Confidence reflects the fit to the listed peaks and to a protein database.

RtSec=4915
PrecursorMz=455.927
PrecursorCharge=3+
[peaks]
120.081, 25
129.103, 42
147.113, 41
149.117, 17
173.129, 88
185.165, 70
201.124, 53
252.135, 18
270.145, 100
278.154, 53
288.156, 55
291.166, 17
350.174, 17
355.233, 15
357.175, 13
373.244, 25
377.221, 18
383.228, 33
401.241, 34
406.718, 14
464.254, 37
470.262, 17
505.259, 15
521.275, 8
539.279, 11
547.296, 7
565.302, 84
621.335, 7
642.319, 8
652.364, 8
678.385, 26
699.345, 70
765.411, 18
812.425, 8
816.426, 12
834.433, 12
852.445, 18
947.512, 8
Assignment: ISSILSSLTSVMK [99%]
Modifications: none; Molecular formula: C59H108N14O20S; Theoretical neutral mass: 1364.7585 Da; Protein: Regulation of nuclear pre-mRNA domain-containing protein 2 (Rprd2, Q6NXI6); Location: 475-487; Protein's organism: Mus musculus; Order not fixed by the main ion series: I1-S2
Labelled peaks:
147.11,y1
278.15,y2
377.22,y3
464.25,y4
565.30,y5
678.39,y6
765.41,y7
852.45,y8
201.12,b2
288.16,b3
401.24,b4
129.10,y1-H2O
547.30,y5-H2O
834.43,y8-H2O
270.15,b3-H2O
383.23,b4-H2O
173.13,a2
373.24,a4

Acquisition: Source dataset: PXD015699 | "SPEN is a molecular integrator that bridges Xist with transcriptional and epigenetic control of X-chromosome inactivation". Derived from Mus musculus. Conditions of this sample: material: nuclear extract; extract: GFP-trap immunoprecipitate. Protease: trypsin. Instrument: Q Exactive HF-X; fragmentation: HCD.